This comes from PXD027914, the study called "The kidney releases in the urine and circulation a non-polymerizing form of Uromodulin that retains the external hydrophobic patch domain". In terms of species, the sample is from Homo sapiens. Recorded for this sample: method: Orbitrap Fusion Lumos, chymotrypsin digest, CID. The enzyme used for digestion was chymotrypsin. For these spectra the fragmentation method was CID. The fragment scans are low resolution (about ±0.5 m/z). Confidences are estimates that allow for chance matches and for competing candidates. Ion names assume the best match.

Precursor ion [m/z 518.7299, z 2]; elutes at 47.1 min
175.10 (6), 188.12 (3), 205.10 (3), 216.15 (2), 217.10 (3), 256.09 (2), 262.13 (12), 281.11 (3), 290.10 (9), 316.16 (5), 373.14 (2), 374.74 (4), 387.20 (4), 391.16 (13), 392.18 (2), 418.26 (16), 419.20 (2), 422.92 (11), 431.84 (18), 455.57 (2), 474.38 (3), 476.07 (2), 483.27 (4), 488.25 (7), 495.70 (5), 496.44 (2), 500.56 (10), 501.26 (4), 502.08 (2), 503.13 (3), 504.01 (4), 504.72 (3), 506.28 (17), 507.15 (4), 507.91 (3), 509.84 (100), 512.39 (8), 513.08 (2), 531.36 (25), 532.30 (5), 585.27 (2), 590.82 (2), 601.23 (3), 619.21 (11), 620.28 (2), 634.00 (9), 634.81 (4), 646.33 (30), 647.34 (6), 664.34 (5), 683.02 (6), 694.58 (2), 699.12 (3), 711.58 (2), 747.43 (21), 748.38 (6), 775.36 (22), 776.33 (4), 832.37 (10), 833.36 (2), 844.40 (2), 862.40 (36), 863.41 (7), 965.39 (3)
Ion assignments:
205.10: y1 +W
418.26: y3 +RG
531.36: y4 +L
646.33: y5 +D
747.43: y6 +T
862.40: y7 +D
431.84: y7^2+
965.39: y8 +C
483.27: y8^2+
175.10: b2 +AC
290.10: b3 +D
391.16: b4 +T
506.28: b5 +D
619.21: b6 +L
775.36: b7 +R
832.37: b8 +G
188.12: y1-NH3
844.40: y7-H2O
422.92: y7-H2O^2+
373.14: b4-H2O
488.25: b5-H2O
601.23: b6-H2O
262.13: y2 or a3
509.84: prec-H2O^2+
392.18: b4 isotope
419.20: y3 isotope
507.15: b5 isotope
532.30: y4 isotope
620.28: b6 isotope
647.34: y5 isotope
748.38: y6 isotope
776.33: b7 isotope
833.36: b8 isotope
863.41: y7 isotope
Call: ACDTDLRGW
How sure: 0.99
Close rivals: none found
PTMs: none
Monoisotopic mass: 1035.4444 Da
Mass error: +0.8 ppm
Share of listed intensity explained: 79%
Neutral mass: 1035.445 Da